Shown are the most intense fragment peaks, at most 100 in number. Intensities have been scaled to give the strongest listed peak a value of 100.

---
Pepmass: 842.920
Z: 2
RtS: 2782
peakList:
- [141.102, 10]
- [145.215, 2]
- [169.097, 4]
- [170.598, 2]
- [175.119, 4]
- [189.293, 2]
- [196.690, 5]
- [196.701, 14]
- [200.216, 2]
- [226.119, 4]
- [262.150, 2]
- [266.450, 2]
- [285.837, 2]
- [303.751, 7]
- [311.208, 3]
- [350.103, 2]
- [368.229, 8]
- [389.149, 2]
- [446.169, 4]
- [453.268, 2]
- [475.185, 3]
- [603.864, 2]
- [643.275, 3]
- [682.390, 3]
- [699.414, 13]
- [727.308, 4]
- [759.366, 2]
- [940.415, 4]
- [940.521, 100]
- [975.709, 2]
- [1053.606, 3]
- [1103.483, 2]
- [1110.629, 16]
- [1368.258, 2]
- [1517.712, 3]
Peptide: unknown
Precursor neutral mass: 1683.825 Da

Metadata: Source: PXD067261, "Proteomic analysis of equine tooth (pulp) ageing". This one is from Equus caballus. Recorded for this sample: material: dental pulp of cheek tooth; extract: guanidine hydrochloride extract. Protease used: trypsin. Acquired on Q Exactive HF.